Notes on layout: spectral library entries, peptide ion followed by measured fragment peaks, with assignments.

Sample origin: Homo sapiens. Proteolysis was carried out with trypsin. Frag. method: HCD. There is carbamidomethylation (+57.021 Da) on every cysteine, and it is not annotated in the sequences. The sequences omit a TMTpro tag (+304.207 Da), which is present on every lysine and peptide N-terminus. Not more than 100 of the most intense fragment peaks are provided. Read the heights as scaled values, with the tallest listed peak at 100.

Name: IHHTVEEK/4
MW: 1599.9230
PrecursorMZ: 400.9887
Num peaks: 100
110.067 2
110.071 100 H immonium
120.081 3
136.069 3
136.076 60
147.113 2
156.077 2
173.128 3 internal TV-CO
175.119 2
193.108 5
194.648 7
195.076 4
195.087 3
195.656 5
201.123 4 internal TV
207.143 2
207.643 32
211.734 2
213.086 3
221.103 6 internal HT-H2O
221.641 12
224.085 2
226.164 4 y(1)++
227.745 2
227.756 3
230.171 4
231.478 3 b(3)+++
233.182 2
239.114 5 internal HT
239.586 2
241.082 6
255.828 8
259.155 3
264.832 3
274.176 9
275.125 3 internal HH
281.681 5 y(2)-H2O++
282.848 7
288.851 14
303.221 2
304.232 3
305.215 34 cleaved tag
317.217 3
322.242 4
323.224 3
332.714 13
336.223 4
346.211 2
346.712 25 b(3)++
360.686 7
369.690 2
374.234 21
375.222 24
381.167 2
383.239 7
386.273 3
387.731 4
388.231 55 b(4)-H2O++
388.285 8
389.297 2
390.226 3
390.303 5 a(1)+
396.736 2 p-NH3++++
397.236 42 b(4)++
399.235 2
410.760 3
414.279 12
418.299 21 b(1)+
423.766 14
424.758 4
429.235 2
432.732 2
435.325 3
437.765 11 b(5)-H2O++
440.258 2
441.275 3
442.275 29
446.769 7 b(5)++
448.207 2
449.305 23
450.315 3
451.321 57 y(1)+
482.327 3
502.285 5 b(6)-H2O++
511.291 5 b(6)++
527.364 15 a(2)+
554.354 3
555.357 61 b(2)+
562.352 12 y(2)-H2O+
564.332 29
580.362 12 y(2)+
597.355 3
621.334 2
673.384 5
691.396 5 y(3)-H2O+
692.415 2 b(3)+
727.396 16
760.770 2
1012.856 2
1400.565 2
Confidence: 99%

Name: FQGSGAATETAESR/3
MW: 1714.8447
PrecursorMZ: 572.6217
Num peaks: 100
112.087 5 R-NH3 immonium
115.087 6
116.071 3
120.081 9 F immonium
139.050 4
145.061 7 internal GS
145.097 11 internal AT-CO
155.081 12 internal AT-H2O
158.092 11 y(1)-NH3+
169.061 10
173.092 16 internal AT
175.119 28 y(1)+
184.072 11
185.092 5
201.087 5 internal AE
203.102 15 internal TE-CO
210.087 3
212.648 7
213.087 10 internal TE-H2O
216.098 5 internal SGA
230.171 4
231.097 14 internal TE
238.082 10
244.141 5 y(2)-H2O+
245.124 14 y(2)-NH3+
255.108 4
256.129 5
262.151 65 y(2)+
276.678 9
284.123 7 internal ATE-H2O
290.675 35
302.135 5 internal ATE
305.215 16 cleaved tag
314.134 5
319.186 21
344.693 5
345.183 15
348.704 4
353.697 48
356.156 7
359.695 4
362.702 6
368.210 9
373.693 6
374.166 3 y(3)-NH3+
382.207 50
385.172 6
388.182 8 y(7)-H2O++
391.188 14 y(3)+
391.217 4
403.728 4
417.726 3
423.701 7 y(8)-H2O++
424.289 16 a(1)+
426.731 7
445.202 3 y(4)-NH3+
452.284 94 b(1)+
462.230 38 y(4)+
469.311 32
519.252 4
545.266 8 y(5)-H2O+
546.251 4 y(5)-NH3+
552.348 5 a(2)+
563.277 93 y(5)+
580.342 45 b(2)+
620.336 5 b(3)-NH3+
637.364 45 b(3)+
674.309 20 y(6)-H2O+
689.359 4
692.319 59 y(6)+
696.401 10 a(4)+
706.385 6 b(4)-H2O+
724.395 23 b(4)+
749.339 7
753.420 6 a(5)+
763.407 11 b(5)-H2O+
764.394 10 b(5)-NH3+
775.356 13 y(7)-H2O+
781.417 100 b(5)+
793.366 88 y(7)+
803.349 6
824.459 15 a(6)+
834.445 4 b(6)-H2O+
835.431 4 b(6)-NH3+
846.394 26 y(8)-H2O+
852.454 38 b(6)+
864.404 54 y(8)+
917.431 6 y(9)-H2O+
923.490 10 b(7)+
935.439 10 y(9)+
974.453 10 y(10)-H2O+
983.534 4
984.533 4
986.552 6
988.550 4
992.461 17 y(10)+
1061.485 3 y(11)-H2O+
1079.492 4 y(11)+
1118.505 4 y(12)-H2O+
1136.516 5 y(12)+
Confidence: 99%

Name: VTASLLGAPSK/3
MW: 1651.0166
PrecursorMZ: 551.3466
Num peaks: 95
110.066 1
110.071 23
116.071 1
120.081 10
136.075 1
141.066 2
141.102 3 internal AP-CO
143.117 1 internal LG-CO
157.097 7 internal PS-CO
159.091 2
169.097 1 internal AP
171.112 6 internal LG
173.128 2 internal SL-CO
185.091 5 internal PS
189.123 1
197.128 1
199.180 3 internal LL-CO
201.123 1 internal SL
207.643 1
215.138 2
227.175 2 internal LL
227.754 3
230.170 6
232.177 2
233.182 3
242.113 3
242.149 1 internal LGA
251.150 1
279.682 4
284.197 2 internal LLG
305.214 10 cleaved tag
314.193 1
317.704 2
318.206 46 y(3)++
323.198 19
331.711 2
332.203 5
353.724 1 y(4)++
358.723 1
365.743 3
376.288 5 a(1)+
378.738 1
379.740 12
383.731 1
388.288 4
388.745 3
392.735 4
404.283 22 b(1)+
433.273 2
436.784 1
442.274 3
449.278 2
450.317 1
451.320 34 y(1)+
459.800 3
487.318 3 b(2)-H2O+
505.330 14 b(2)+
505.817 1
518.363 1
520.341 4 y(2)-H2O+
537.348 2
538.352 59 y(2)+
546.355 3
548.332 6
558.356 4 b(3)-H2O+
562.351 2
566.346 1
576.367 24 b(3)+
579.379 3
582.359 1
583.364 1
608.318 2
617.393 4 y(3)-H2O+
629.392 2
634.401 4
635.404 100 y(3)+
644.386 2
645.388 59 b(4)-H2O+
647.403 6
662.394 3
663.399 88 b(4)+
679.356 4
706.441 5 y(4)+
716.436 2
730.476 2
748.488 11 a(5)+
758.471 28 b(5)-H2O+
763.462 15 y(5)+
775.486 2
776.483 81 b(5)+
889.566 7 b(6)+
900.528 1
946.587 13 b(7)+
989.628 1 y(7)+
1017.623 2 b(8)+
Confidence: 99%

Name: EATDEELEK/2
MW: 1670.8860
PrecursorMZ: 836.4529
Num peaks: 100
110.071 4
112.087 3
136.076 4
158.092 6
173.151 3
175.119 17
227.748 9
230.171 22
232.178 5
233.183 8
278.115 3
305.216 20 cleaved tag
322.243 4
338.183 2
374.237 3
388.290 7
392.249 8
406.264 4 a(1)+
420.238 3
431.236 21
434.258 24 b(1)+
451.321 30 y(1)+
499.264 3
505.294 11 b(2)+
505.334 4
529.309 3
562.355 3 y(2)-H2O+
572.352 5
578.309 3
579.315 6
580.364 17 y(2)+
598.332 5
606.344 6 b(3)+
615.288 20
650.356 3
693.450 15 y(3)+
705.375 4
708.356 3
711.416 5
721.368 28 b(4)+
729.371 4
729.856 11
730.362 15
734.438 3
736.448 5
738.370 25
738.872 43
744.322 3
747.378 17
747.878 29
751.400 4
761.352 100
761.441 4
765.443 4
769.890 20
778.430 12
779.396 9
781.464 3
787.335 4
819.514 3
822.499 4 y(4)+
827.464 8
827.939 3 p-NH3++
850.414 13 b(5)+
861.450 5
879.482 4
951.541 6 y(5)+
979.455 24 b(6)+
1064.544 3 a(7)+
1066.561 6 y(6)+
1092.542 15 b(7)+
1167.609 6 y(7)+
1221.583 13 b(8)+
1238.644 8 y(8)+
1240.600 3
1297.580 3
1298.567 3
1302.587 3
1304.606 3
1320.614 3
1331.588 3
1360.623 5
1361.636 5
1364.624 3
1365.644 3
1366.637 4
1367.691 4
1383.651 3
1442.733 3
1492.791 4
1493.777 6
1494.734 4
1496.731 3
1497.745 7
1509.768 8
1510.759 19
1511.760 27
1514.781 16
1515.774 21
1517.780 20
Confidence: 99%

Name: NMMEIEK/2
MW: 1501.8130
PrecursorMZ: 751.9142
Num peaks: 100
110.071 33
112.087 3
120.080 3
136.075 4
155.081 4
158.092 3
171.075 7
172.073 11
173.150 5
175.118 14
176.160 3
179.170 6
227.745 5
227.758 4
230.171 42
232.177 10
233.180 23
239.113 3
241.094 3
246.088 3
248.194 5
257.161 3
261.090 5 internal ME
272.172 3
276.216 3
305.214 46 cleaved tag
322.243 4
323.225 16
348.257 4
376.251 3
388.288 15
391.262 11 a(1)+
392.128 4 internal MME
400.752 4
418.300 6
419.222 3
419.258 50 b(1)+
420.236 3
434.293 3 y(1)-NH3+
442.273 5
451.320 71 y(1)+
508.340 3
522.302 20 a(2)+
529.346 3
547.344 5
548.371 5
550.297 47 b(2)+
552.369 6
556.319 3
562.351 7 y(2)-H2O+
564.403 3
566.880 5
580.361 51 y(2)+
624.398 4
653.344 10 a(3)+
681.338 40 b(3)+
689.421 5
691.394 8
693.445 32 y(3)+
702.449 4
719.943 4
738.520 3
742.903 4 p-H2O++
743.398 7 p-NH3++
760.412 5
782.385 19 a(4)+
802.476 3
804.472 5 y(4)-H2O+
810.379 100 b(4)+
822.494 21 y(4)+
865.579 3
891.374 3
895.472 11 a(5)+
923.461 41 b(5)+
953.525 22 y(5)+
1016.042 3
1024.509 5 a(6)+
1047.519 3
1052.507 33 b(6)+
1069.538 4
1070.515 9
1084.565 16 y(6)+
1180.524 3
1181.587 3
1195.556 3
1198.606 14
1253.625 3
1270.648 6
1273.646 7
1323.672 5
1324.656 9
1325.659 11
1327.683 4
1328.676 9
1340.690 14
1341.684 45
1342.683 62
1345.690 39
1346.697 40
1347.698 53
Confidence: 99%